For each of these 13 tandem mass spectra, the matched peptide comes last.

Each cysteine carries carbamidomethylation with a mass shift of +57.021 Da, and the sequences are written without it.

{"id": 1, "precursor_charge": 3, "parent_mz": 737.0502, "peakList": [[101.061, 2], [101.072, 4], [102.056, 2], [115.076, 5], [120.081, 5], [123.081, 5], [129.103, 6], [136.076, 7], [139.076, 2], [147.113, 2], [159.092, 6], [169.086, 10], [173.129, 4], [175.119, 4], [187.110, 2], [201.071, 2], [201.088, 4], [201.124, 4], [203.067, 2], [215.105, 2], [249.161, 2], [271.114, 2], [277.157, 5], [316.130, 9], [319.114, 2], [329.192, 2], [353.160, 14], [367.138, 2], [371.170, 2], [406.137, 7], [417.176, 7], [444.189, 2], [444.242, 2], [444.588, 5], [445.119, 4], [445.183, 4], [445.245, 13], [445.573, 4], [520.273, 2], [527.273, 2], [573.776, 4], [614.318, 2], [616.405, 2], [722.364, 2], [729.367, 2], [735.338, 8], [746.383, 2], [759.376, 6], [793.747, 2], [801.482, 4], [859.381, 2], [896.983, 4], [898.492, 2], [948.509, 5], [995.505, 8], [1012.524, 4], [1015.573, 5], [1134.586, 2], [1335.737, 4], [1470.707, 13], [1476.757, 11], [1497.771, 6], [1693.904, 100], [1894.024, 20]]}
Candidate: WETVPVSQSLQTNKGPQPGR
Match probability: 0.90
Formula: C96H153N29O31; Calculated monoisotopic mass: 2208.1287 Da; Precursor mass error: +0.0 ppm; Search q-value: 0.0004; Residues whose order the peaks leave open: W1-E2, P5-V6, S7-N13, K14-Q17, P18-G19
Peak labels: 101.072 imm(Q); 102.056 imm(E); 159.092 imm(W); 173.129 internal TV-CO; 175.119 y1; 201.124 internal TV; 316.130 b2; 329.192 y3; 417.176 b3; 896.983 y17 2+; 1470.707 b13; 1497.771 y14; 1693.904 y16; 1894.024 y18

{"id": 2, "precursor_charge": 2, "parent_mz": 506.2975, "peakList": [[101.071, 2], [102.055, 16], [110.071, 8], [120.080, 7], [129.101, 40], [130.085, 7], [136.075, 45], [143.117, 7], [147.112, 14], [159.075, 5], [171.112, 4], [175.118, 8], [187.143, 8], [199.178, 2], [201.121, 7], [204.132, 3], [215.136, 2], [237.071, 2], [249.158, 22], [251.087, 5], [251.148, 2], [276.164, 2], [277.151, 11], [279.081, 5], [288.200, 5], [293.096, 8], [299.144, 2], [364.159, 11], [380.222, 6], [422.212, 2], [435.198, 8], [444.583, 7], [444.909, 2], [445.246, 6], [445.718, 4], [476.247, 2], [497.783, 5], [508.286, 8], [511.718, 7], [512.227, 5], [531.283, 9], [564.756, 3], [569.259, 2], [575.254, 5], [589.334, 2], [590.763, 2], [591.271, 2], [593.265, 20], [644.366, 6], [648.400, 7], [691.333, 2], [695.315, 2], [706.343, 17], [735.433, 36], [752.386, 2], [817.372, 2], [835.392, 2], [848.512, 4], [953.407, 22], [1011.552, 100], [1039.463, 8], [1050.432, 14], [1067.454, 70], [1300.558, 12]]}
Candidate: YLSPKYIK
Match probability: 0.99
Formula: C50H78N10O12; Calculated monoisotopic mass: 1010.5801 Da; Precursor mass error: +0.4 ppm; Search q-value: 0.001; Residues whose order the peaks leave open: P4-K5
Peak labels: 129.101 y1-H2O; 130.085 y1-NH3; 136.075 imm(Y); 147.112 y1; 249.158 a2; 277.151 b2; 476.247 internal SPKY; 497.783 prec-NH3 2+; 589.334 b5; 648.400 y5; 735.433 y6; 752.386 b6; 848.512 y7

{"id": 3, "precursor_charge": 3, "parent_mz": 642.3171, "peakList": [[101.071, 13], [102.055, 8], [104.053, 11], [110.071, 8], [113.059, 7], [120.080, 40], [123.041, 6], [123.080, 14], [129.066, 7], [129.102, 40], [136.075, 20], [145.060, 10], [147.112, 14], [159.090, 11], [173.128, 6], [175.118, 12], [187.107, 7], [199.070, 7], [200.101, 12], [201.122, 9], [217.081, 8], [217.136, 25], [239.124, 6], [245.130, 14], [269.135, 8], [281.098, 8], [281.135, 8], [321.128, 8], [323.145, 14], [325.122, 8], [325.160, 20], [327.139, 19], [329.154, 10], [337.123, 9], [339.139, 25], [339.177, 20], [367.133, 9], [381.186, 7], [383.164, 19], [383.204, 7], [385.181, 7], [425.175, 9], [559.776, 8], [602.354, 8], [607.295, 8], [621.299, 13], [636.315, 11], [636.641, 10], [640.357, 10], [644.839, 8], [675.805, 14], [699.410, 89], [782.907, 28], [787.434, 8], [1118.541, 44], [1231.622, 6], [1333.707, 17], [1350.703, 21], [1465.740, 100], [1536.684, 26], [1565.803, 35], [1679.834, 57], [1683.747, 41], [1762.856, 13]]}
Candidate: SGTDVDAANLRETFMGLK
Match probability: 0.90
Formula: C81H133N23O29S; Calculated monoisotopic mass: 1923.9360 Da; Precursor mass error: -3.4 ppm; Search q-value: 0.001; Residues whose order the peaks leave open: S1-G2, A7-L17
Peak labels: 102.055 imm(E); 104.053 imm(M); 120.080 imm(F); 129.102 y1-H2O; 145.060 b2; 147.112 y1; 636.315 prec-H2O 3+; 636.641 prec-NH3 3+; 782.907 y14 2+; 1350.703 y12; 1465.740 y13; 1679.834 y15; 1762.856 y16-H2O

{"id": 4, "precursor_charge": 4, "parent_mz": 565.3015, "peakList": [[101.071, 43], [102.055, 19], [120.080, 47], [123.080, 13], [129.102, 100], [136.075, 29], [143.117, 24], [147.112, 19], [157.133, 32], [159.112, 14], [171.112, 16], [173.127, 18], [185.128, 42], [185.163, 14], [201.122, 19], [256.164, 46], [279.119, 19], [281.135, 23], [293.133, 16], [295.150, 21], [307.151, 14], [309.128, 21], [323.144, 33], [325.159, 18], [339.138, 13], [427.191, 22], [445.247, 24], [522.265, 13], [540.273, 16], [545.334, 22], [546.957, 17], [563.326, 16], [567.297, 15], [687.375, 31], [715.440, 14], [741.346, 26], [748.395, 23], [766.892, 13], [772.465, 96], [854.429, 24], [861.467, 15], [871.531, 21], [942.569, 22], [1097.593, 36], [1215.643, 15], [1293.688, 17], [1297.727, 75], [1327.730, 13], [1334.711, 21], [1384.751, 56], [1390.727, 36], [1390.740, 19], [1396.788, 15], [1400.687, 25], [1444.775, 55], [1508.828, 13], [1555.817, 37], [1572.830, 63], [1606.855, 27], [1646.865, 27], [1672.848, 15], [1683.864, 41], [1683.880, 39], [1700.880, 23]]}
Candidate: QAASSLQQASLKLFEM(+15.99)AYKK
Match probability: 0.90
Formula: C100H164N26O31S; Calculated monoisotopic mass: 2257.1777 Da; Precursor mass error: -0.3 ppm; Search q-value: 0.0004; Residues whose order the peaks leave open: Q1-L6, S10-K19
Peak labels: 101.071 a1; 102.055 imm(E); 120.080 imm(F); 129.102 y1-H2O; 136.075 imm(Y); 147.112 y1; 427.191 b5-H2O; 540.273 b6-H2O; 687.375 y11 2+; 1444.775 y12; 1508.828 y13-CH4SO; 1555.817 y13-NH3; 1572.830 y13; 1683.880 y14-NH3; 1700.880 y14

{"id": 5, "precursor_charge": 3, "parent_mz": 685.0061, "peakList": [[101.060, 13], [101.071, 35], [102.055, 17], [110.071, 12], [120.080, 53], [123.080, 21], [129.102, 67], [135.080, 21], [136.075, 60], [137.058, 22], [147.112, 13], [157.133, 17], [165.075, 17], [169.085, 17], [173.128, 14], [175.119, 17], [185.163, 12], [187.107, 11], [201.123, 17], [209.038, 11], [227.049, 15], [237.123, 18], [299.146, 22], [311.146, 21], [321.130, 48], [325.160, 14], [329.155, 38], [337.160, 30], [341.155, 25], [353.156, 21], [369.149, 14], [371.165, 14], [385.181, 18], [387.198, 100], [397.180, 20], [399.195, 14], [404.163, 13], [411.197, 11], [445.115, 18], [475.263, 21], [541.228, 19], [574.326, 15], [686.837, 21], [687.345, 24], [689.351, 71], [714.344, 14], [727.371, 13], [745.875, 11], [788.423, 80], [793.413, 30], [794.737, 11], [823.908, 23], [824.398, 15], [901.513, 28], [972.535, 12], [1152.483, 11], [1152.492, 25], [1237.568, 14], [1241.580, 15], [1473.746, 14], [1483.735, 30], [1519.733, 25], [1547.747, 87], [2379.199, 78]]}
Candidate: AM(+15.99)KGFGTDEQAIVDVVSNR
Match probability: 0.90
Formula: C86H141N25O31S; Calculated monoisotopic mass: 2051.9946 Da; Precursor mass error: +0.9 ppm; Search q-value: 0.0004; Residues whose order the peaks leave open: A1-Q10, V16-N18
Peak labels: 101.071 imm(Q); 102.055 imm(E); 120.080 imm(F); 175.119 y1; 404.163 b8-NH3 2+; 475.263 y4; 541.228 b10 2+; 574.326 y5; 689.351 y6; 714.344 y13-H2O 2+; 788.423 y7; 901.513 y8; 972.535 y9; 1152.492 b11

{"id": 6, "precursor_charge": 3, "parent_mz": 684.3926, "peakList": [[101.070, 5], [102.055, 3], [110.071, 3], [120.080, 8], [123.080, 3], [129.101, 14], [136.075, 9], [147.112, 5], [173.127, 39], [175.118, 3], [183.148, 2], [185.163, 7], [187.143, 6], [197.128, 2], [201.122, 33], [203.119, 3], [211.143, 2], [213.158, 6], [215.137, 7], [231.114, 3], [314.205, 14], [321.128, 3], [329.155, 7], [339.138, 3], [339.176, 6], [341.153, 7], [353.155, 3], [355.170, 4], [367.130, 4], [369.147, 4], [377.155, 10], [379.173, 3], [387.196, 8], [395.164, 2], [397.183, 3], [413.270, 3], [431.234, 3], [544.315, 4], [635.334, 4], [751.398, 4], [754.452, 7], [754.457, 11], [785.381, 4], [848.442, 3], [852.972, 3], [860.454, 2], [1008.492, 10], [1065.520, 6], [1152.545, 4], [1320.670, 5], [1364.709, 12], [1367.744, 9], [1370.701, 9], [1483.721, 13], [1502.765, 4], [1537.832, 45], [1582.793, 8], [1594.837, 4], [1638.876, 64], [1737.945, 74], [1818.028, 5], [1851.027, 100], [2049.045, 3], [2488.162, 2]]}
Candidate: TVIVTPSQRDTVPLLAGGAR
Match probability: 0.90
Formula: C89H155N27O28; Calculated monoisotopic mass: 2050.1535 Da; Precursor mass error: +1.2 ppm; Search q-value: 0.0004; Residues whose order the peaks leave open: T1-V2, P6-V12, P13-L14, A16-A19
Peak labels: 101.070 imm(Q); 173.127 a2; 175.118 y1; 183.148 internal PL-CO; 185.163 internal VI-CO; 197.128 internal VP; 201.122 b2; 211.143 internal PL; 213.158 internal VI; 314.205 b3; 413.270 b4; 431.234 y5; 544.315 y6; 754.457 y8; 1537.832 y15; 1638.876 y16; 1737.945 y17; 1851.027 y18

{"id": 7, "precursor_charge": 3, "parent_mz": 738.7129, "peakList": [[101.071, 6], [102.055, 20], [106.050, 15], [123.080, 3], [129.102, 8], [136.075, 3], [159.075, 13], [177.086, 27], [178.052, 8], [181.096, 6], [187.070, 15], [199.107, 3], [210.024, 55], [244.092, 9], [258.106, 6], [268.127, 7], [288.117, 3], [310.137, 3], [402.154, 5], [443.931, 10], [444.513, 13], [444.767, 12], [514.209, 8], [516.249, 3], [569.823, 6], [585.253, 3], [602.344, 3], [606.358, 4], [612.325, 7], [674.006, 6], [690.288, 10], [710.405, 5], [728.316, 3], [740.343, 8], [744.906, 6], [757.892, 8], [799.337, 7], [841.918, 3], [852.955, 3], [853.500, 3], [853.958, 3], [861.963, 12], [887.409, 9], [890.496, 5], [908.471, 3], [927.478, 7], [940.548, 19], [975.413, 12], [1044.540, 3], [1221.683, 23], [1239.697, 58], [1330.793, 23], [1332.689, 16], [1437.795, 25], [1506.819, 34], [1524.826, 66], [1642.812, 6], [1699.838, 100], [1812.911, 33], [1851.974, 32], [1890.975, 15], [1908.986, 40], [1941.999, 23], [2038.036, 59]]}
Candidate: ITRKPASVSPTTPTSPTEGEAS
Match probability: 0.90
Formula: C93H156N26O36; Calculated monoisotopic mass: 2213.1176 Da; Precursor mass error: -0.3 ppm; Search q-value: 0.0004; Residues whose order the peaks leave open: I1-S9, P10-T11, P13-T14, P16-T17
Peak labels: 102.055 imm(E); 106.050 y1; 159.075 y2-H2O; 177.086 y2; 181.096 internal PT-H2O; 187.070 internal EG; 199.107 internal PT; 258.106 internal GEA; 288.117 y3-H2O; 514.209 internal PTEGE; 569.823 b11 2+; 690.288 y7; 710.405 b14-H2O 2+; 852.955 b17-H2O 2+; 861.963 b17 2+; 940.548 b9; 975.413 y10; 1221.683 b12-H2O; 1239.697 b12; 1437.795 b14; 1506.819 b15-H2O; 1524.826 b15; 1851.974 b18; 1890.975 b19-H2O; 1908.986 b19; 2038.036 b20

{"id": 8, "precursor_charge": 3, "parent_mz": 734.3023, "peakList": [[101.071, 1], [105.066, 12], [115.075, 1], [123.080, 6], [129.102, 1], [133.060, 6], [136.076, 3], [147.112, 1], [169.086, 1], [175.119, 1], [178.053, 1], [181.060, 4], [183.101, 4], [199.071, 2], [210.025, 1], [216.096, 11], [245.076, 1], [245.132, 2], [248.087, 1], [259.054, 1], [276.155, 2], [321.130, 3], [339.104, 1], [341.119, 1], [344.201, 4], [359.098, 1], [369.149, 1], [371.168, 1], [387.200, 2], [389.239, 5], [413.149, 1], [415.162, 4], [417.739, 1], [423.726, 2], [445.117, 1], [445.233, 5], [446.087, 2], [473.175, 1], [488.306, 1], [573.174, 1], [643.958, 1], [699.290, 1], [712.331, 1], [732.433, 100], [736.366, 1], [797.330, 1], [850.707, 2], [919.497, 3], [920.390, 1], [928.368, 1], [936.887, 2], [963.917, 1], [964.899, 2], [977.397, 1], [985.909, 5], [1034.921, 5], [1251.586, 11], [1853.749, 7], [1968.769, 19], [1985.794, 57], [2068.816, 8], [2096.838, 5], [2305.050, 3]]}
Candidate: SQGGYDRYSGGNYRDNYDN
Match probability: 0.90
Formula: C91H125N29O36; Calculated monoisotopic mass: 2199.8842 Da; Precursor mass error: +0.4 ppm; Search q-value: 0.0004; Residues whose order the peaks leave open: S1-Q2, G4-D6, R7-Y17
Peak labels: 101.071 imm(Q); 133.060 y1; 136.076 imm(Y); 199.071 b2-NH3; 216.096 b2; 248.087 y2; 797.330 y13 2+; 964.899 y16 2+; 977.397 b17 2+; 1034.921 b18 2+; 1853.749 y15-H2O; 1968.769 y17-NH3; 1985.794 y17; 2068.816 b18; 2096.838 y18-NH3

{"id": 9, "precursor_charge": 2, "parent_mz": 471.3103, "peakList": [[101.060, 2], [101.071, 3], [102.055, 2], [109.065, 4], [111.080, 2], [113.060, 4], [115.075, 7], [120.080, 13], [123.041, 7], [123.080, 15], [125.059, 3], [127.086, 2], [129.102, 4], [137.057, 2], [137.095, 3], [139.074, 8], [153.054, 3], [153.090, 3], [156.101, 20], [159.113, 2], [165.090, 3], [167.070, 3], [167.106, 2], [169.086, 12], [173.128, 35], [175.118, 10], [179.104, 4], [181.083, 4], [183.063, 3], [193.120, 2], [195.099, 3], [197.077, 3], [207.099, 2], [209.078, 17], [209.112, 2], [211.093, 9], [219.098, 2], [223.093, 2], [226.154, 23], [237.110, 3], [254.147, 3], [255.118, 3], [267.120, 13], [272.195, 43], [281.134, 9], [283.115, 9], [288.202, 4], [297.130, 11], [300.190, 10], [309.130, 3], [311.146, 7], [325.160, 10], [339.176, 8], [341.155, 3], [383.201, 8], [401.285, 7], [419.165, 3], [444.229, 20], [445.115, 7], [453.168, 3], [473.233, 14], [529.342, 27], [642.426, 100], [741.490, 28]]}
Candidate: TVVLGLALR
Match probability: 0.95
Formula: C43H80N12O11; Calculated monoisotopic mass: 940.6070 Da; Precursor mass error: -1.0 ppm; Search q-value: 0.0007; Residues whose order the peaks leave open: T1-V2, G5-A7
Peak labels: 173.128 a2; 175.118 y1; 272.195 a3; 288.202 y2; 300.190 b3; 529.342 y5; 642.426 y6; 741.490 y7

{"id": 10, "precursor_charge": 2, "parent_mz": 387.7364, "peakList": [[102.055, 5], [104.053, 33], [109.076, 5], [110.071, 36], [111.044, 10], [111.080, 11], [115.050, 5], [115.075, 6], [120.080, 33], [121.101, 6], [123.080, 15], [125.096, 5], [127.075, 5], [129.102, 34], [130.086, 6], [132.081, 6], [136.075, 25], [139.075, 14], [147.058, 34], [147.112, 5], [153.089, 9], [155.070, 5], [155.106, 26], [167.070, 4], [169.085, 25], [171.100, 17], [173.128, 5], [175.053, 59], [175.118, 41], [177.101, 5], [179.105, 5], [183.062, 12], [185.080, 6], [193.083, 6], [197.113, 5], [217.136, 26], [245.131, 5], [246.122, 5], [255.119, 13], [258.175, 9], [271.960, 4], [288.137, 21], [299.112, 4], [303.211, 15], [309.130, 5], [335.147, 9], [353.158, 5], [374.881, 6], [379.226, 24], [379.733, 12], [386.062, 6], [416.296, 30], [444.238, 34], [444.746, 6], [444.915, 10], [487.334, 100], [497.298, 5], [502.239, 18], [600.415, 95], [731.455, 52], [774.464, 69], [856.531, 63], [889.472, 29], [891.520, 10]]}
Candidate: MGVALRK
Match probability: 0.85
Formula: C33H63N11O8S; Calculated monoisotopic mass: 773.4582 Da; Precursor mass error: +0.1 ppm; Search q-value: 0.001; Residues whose order the peaks leave open: M1-V3
Peak labels: 104.053 imm(M); 129.102 y1-H2O; 130.086 y1-NH3; 147.112 y1; 288.137 b3; 303.211 y2; 379.226 prec-NH3 2+; 416.296 y3; 487.334 y4; 774.464 prec

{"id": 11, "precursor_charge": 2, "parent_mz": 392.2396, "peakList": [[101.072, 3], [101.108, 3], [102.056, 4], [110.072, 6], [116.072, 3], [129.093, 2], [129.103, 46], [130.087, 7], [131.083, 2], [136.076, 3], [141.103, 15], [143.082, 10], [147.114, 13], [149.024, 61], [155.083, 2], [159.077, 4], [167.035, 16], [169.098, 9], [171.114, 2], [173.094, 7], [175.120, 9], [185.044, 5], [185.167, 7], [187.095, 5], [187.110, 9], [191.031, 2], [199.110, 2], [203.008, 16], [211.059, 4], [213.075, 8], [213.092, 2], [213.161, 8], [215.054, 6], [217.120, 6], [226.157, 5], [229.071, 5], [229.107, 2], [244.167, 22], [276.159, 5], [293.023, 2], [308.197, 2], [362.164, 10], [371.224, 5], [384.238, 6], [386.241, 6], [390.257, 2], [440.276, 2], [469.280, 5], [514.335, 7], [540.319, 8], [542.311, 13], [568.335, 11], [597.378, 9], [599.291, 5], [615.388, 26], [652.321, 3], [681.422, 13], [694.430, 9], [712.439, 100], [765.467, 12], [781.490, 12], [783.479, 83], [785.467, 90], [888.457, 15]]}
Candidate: APTKAAPK
Match probability: 0.99
Formula: C35H62N10O10; Calculated monoisotopic mass: 782.4650 Da; Precursor mass error: -0.5 ppm; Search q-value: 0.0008; Residues whose order the peaks leave open: none
Peak labels: 101.108 imm(K); 129.103 y1-H2O; 130.087 y1-NH3; 141.103 a2; 147.114 y1; 169.098 b2; 226.157 y2-H2O; 244.167 y2; 308.197 y6 2+; 386.241 y4; 469.280 b5; 514.335 y5; 540.319 b6; 597.378 y6-H2O; 615.388 y6; 694.430 y7-H2O; 712.439 y7; 783.479 prec

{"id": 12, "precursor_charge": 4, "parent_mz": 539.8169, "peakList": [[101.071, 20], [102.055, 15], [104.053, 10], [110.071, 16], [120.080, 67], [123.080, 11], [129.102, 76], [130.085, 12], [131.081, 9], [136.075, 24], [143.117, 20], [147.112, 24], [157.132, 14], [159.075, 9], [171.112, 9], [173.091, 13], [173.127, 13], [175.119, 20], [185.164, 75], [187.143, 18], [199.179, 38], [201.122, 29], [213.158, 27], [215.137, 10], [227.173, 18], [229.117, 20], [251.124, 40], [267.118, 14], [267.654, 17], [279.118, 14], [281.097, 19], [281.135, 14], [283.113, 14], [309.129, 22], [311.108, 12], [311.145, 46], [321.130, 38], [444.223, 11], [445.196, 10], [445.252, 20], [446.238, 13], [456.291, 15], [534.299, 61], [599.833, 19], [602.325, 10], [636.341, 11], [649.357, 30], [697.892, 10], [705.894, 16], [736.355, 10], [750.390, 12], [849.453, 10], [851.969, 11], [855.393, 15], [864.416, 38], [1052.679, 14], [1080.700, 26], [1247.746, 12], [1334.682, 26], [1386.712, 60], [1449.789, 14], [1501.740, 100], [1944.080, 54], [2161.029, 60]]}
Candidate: VIAGIGLAKKDILGASDPYVR
Match probability: 0.90
Formula: C98H166N26O28; Calculated monoisotopic mass: 2155.2365 Da; Precursor mass error: +0.9 ppm; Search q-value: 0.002; Residues whose order the peaks leave open: V1-I2, A3-I5, G6-L13, G14-A15, S16-D17, P18-V20
Peak labels: 136.075 imm(Y); 175.119 y1; 185.164 a2; 213.158 b2; 267.654 y4 2+; 534.299 y4; 736.355 y6; 851.969 y16 2+; 864.416 y8; 1944.080 y19

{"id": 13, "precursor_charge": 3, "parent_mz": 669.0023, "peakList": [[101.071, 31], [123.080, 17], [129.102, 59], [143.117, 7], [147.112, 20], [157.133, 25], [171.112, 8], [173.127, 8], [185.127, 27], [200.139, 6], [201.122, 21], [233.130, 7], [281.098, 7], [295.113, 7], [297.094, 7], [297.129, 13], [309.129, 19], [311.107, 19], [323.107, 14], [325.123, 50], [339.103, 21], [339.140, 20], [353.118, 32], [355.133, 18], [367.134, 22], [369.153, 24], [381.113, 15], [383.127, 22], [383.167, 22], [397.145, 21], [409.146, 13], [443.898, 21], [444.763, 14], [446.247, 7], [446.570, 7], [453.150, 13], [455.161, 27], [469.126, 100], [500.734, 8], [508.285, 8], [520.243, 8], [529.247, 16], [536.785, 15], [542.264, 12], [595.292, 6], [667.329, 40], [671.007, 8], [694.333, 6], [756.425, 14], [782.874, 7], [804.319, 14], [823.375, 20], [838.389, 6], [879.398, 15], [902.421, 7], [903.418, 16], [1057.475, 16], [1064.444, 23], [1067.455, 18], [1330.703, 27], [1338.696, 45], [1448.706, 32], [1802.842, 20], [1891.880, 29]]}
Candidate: LAQQEKQEQVEM(+15.99)ESLAK
Match probability: 0.90
Formula: C83H141N23O32S; Calculated monoisotopic mass: 2003.9834 Da; Precursor mass error: +0.8 ppm; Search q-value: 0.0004; Residues whose order the peaks leave open: E5-Q9, M12-A16
Peak labels: 101.071 imm(Q); 129.102 y1-H2O; 147.112 y1; 157.133 a2; 185.127 b2; 200.139 y2-H2O; 201.122 y2-NH3; 542.264 b9 2+; 694.333 y6; 782.874 y13 2+; 823.375 y7; 838.389 y14-NH3 2+; 902.421 y15-NH3 2+; 1802.842 y15-H2O; 1891.880 y16

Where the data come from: The study covers Homo sapiens and Mus musculus. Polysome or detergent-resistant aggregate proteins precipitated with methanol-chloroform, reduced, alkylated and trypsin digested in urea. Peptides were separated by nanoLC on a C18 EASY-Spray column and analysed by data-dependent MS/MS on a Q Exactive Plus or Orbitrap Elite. Peptides were produced with trypsin as the protease. Note that fragments of known charge are reported as if singly charged.